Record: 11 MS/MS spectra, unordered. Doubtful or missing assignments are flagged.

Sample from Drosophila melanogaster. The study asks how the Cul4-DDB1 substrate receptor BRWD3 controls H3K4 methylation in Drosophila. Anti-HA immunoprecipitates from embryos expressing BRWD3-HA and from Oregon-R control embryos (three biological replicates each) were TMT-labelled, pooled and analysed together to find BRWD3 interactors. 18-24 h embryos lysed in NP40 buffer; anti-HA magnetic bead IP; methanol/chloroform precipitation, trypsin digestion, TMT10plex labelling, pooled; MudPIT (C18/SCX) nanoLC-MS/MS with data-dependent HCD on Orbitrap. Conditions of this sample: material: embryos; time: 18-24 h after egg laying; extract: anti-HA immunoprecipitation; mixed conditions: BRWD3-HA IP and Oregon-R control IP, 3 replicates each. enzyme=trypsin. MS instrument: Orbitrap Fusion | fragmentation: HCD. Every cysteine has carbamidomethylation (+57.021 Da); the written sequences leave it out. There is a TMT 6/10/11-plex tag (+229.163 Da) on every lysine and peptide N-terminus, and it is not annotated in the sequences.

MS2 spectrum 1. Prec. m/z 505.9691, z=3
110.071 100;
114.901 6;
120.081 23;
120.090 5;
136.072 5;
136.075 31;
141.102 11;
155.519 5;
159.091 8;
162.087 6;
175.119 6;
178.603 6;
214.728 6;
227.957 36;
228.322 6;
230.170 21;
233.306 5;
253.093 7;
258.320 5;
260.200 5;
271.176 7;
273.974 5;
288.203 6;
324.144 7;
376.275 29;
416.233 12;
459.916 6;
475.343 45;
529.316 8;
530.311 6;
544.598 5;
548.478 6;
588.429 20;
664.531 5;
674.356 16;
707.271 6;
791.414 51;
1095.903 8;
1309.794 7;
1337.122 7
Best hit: GELFDHLVK 0.90
Chemical formula: C65[13C]8H116N14[15N]2O18 | Theoretical neutral mass: 1514.8863 Da | Matched intensity: 56% | Organism: Drosophila melanogaster
Fragment ions:
imm(H)	110.071
imm(F)	120.081
cleaved tag	230.170
int(DH)	253.093
y1	376.275
b2	416.233
y2	475.343
b3	529.316
y3	588.429
b5	791.414

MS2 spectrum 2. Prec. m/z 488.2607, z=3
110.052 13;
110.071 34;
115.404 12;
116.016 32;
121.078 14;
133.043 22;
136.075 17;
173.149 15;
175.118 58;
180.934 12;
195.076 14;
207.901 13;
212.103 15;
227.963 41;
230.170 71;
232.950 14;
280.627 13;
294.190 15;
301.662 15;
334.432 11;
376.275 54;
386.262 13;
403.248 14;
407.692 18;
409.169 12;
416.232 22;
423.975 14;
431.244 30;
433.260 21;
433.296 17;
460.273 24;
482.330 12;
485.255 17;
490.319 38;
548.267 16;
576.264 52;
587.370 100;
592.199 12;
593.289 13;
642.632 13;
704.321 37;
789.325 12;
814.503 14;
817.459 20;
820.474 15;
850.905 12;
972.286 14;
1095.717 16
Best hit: DACQTAPNK 0.80
Fragment ions:
imm(C(cam))	133.043
cleaved tag	230.170
y3++	294.190
y1	376.275
b2	416.232
y2	490.319
a3	548.267
b3	576.264
y3	587.370
b4	704.321

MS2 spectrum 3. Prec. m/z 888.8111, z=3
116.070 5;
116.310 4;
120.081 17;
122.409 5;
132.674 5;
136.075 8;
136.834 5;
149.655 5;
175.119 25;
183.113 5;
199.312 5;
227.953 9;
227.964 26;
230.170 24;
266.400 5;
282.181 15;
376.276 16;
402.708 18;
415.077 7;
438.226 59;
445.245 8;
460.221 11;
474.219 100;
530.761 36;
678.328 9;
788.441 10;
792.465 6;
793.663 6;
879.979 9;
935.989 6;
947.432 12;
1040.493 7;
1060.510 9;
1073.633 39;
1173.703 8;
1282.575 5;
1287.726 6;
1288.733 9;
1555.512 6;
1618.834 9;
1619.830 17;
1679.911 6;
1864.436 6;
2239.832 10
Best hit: not identified

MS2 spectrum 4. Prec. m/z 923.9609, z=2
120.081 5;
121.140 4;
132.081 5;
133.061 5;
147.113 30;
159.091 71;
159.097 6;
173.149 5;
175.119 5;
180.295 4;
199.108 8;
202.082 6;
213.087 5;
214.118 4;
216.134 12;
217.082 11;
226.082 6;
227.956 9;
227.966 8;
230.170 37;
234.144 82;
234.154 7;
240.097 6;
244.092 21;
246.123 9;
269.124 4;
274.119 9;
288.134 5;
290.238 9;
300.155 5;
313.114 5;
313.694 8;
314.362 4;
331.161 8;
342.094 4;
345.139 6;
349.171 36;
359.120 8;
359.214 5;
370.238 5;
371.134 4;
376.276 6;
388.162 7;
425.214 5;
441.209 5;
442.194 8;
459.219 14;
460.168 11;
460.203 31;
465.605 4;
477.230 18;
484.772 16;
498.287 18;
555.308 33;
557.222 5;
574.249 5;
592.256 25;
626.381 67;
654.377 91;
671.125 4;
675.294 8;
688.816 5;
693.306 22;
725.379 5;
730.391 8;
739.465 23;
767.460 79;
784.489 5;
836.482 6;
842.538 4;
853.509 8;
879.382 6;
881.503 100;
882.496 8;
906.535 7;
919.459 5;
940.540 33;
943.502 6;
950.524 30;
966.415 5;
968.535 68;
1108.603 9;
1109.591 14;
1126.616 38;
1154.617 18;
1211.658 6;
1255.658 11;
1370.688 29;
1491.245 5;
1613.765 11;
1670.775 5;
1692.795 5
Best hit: none found

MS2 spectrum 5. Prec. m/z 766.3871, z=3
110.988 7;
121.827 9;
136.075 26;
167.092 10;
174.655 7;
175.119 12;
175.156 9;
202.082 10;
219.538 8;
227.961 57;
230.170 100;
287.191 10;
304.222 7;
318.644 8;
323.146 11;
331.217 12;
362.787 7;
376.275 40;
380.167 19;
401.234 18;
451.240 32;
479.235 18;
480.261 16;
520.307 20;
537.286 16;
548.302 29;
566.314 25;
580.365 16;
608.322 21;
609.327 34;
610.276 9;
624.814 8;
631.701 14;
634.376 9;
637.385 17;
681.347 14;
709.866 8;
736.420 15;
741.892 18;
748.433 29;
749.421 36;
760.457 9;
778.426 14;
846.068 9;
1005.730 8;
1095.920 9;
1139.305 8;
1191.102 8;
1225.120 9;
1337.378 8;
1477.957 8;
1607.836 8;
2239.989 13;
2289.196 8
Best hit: none found

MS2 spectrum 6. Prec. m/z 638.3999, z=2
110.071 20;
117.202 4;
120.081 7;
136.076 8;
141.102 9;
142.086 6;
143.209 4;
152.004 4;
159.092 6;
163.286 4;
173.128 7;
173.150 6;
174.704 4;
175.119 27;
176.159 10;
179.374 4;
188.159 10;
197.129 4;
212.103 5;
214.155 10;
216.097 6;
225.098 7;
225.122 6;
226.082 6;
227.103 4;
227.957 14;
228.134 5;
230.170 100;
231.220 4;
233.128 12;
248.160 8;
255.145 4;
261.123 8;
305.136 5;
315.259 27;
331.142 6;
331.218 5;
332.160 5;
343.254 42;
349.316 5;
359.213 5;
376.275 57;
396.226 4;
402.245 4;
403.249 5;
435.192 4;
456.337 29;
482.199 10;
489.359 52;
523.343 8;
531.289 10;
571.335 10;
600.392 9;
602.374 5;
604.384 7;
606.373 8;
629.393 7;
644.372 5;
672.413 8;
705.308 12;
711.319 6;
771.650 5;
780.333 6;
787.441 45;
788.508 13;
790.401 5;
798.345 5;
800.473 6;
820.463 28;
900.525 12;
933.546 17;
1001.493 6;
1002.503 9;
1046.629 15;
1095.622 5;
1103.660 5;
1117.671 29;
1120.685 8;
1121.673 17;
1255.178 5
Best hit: LISEDIK 0.40
Fragment ions:
cleaved tag	230.170
a1	315.259
b1	343.254
y1	376.275
b2	456.337
y2	489.359
y3	604.384
prec-H2O++	629.393
b4	672.413
b5	787.441
y5	820.463
b6	900.525
y6	933.546

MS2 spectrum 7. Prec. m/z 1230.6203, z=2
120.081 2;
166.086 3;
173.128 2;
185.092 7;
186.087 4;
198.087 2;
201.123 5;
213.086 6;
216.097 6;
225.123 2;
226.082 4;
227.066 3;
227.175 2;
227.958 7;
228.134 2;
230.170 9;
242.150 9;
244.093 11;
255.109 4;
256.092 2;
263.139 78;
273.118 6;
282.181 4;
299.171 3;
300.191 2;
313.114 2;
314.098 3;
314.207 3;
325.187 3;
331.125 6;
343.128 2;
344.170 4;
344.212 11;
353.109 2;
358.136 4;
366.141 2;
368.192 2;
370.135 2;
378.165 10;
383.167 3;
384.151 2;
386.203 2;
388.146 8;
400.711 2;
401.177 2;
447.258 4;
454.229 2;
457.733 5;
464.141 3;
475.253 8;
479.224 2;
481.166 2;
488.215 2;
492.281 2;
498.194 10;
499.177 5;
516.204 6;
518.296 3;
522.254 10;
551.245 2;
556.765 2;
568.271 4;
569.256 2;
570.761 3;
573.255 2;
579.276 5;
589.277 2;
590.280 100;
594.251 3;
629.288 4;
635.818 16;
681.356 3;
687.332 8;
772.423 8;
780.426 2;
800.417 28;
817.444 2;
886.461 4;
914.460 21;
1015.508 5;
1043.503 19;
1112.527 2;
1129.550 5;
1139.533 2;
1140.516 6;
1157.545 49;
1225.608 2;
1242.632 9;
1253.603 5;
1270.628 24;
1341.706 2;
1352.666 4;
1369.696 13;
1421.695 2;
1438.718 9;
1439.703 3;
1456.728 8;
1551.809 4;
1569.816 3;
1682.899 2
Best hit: no reliable match

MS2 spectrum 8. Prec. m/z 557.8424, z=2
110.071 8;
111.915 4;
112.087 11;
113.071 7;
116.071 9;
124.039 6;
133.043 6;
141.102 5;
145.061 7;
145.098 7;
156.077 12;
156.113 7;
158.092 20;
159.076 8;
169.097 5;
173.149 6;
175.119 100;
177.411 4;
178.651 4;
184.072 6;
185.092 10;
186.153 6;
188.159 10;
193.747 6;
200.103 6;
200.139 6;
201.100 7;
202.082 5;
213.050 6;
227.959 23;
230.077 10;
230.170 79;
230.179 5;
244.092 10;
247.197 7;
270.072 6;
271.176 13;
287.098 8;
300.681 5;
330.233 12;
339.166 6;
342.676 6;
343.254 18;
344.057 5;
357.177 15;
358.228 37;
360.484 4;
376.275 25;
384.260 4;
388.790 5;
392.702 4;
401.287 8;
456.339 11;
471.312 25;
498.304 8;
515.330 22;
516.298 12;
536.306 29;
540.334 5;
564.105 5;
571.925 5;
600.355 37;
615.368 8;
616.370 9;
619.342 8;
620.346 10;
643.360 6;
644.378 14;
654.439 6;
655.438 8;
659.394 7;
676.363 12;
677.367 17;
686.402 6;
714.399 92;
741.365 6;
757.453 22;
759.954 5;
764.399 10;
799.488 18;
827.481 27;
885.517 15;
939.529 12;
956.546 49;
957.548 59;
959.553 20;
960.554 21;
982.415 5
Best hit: QLENLLR 0.85
Chemical formula: C46[13C]4H88N13[15N]O14 | Theoretical neutral mass: 1113.6709 Da | Matched intensity: 46%
Fragment ions:
imm(R-NH3)	112.087
y1-NH3	158.092
y1	175.119
cleaved tag	230.170
y2-NH3	271.176
a1	330.233
int(LEN-H2O)	339.166
int(LEN)	357.177
b1	358.228
y3-NH3	384.260
y3	401.287
b2	471.312
y4-NH3	498.304
y4	515.330
b3	600.355
y5	644.378
a4	686.402
b4	714.399
y6	757.453
a5	799.488
b5	827.481

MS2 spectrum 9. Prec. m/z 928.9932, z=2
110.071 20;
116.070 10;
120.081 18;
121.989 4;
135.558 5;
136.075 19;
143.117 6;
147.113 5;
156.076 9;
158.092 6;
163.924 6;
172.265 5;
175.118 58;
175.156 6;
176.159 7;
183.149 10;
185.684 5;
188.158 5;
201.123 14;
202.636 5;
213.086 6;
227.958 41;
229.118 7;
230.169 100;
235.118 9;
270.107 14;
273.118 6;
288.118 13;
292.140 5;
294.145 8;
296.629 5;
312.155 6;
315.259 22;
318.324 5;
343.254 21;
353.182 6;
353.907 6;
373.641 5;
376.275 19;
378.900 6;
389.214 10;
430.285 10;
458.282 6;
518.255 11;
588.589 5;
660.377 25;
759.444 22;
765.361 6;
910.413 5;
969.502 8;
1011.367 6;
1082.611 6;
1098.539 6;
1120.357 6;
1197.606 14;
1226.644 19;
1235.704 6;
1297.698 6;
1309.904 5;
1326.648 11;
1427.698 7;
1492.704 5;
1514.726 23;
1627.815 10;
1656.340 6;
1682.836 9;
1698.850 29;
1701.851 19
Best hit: no reliable match

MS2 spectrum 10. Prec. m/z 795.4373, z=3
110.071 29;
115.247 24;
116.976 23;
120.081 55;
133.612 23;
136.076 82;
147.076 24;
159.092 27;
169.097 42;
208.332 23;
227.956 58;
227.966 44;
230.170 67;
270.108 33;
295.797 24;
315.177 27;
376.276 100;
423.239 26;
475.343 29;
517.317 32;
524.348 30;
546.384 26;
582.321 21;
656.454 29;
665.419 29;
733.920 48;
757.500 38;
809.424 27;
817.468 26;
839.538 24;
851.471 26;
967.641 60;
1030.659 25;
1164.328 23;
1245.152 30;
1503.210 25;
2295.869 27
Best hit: unassigned

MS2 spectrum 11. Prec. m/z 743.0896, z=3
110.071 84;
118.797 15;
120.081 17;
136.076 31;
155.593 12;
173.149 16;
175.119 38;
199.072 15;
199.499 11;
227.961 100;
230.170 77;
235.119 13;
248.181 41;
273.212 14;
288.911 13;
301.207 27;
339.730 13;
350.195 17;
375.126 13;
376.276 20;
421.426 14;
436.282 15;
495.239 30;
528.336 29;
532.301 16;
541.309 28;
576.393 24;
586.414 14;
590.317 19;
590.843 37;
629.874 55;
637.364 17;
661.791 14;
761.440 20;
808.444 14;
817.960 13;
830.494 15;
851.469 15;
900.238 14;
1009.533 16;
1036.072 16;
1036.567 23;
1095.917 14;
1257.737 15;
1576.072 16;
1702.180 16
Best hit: ALNPMVDISADREPLK 0.65
Fragment ions:
cleaved tag	230.170
a1	273.212
b1	301.207
y1	376.276
y5++	436.282
b3	528.336
y3	586.414
y9	1257.737